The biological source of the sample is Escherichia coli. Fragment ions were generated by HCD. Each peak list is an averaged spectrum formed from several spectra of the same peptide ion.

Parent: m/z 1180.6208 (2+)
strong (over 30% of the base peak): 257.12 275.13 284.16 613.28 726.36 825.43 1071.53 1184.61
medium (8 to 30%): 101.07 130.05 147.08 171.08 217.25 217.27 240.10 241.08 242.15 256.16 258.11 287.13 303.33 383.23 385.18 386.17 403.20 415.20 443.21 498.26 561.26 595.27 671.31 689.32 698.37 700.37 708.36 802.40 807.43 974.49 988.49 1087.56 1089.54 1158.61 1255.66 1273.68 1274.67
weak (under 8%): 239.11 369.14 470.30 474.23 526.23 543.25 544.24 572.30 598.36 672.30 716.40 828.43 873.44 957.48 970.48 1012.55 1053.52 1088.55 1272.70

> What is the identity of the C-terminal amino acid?
Glutamine, i.e. Q.

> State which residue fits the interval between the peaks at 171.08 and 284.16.
The gap equals 113.08 and corresponds to leucine or isoleucine (L/I), which has a residue mass of 113.08.

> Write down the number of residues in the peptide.
Number of residues: 22.

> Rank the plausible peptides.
{"[Acetyl]-GALVDDIVYTIALTAIQSAQQQ": "99%"}

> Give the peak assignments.
immonium Q (101.07); y1-NH3 (130.05); y1 (147.08); b2 (171.08); internal-IQ (242.15); a3 (256.16); y2-H2O (257.12); y2-NH3 (258.11); y2 (275.13); b3 (284.16); internal-QSA (287.13); b4 (383.23); y3-H2O (385.18); y3 (403.20); internal-QSAQ (415.20); internal-LVDD (443.21); y4 (474.23); b5 (498.26); y5-H2O (543.25); y5-NH3 (544.24); y5 (561.26); b6-H2O (595.27); b6 (613.28); y6-H2O (671.31); y6-H2O iso1 (672.30); y6 (689.32); a7 (698.37); b7-H2O (708.36); b7 (726.36); y7 (802.40); b8-H2O (807.43); b8 (825.43); y8 (873.44); b9-H2O (970.48); y9 (974.49); b9 (988.49); b10-H2O (1071.53); y10 (1087.56); y10 iso1 (1088.55); b10 (1089.54); y11 (1158.61); b11-H2O (1184.61); b12-H2O (1255.66)

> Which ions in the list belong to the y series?
y1, y2, y3, y4, y5, y6, y7, y8, y9, y10 and y11.

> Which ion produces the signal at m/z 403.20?
Identity of m/z 403.20: y3 - the last 3 residues (QQQ), charge 1+.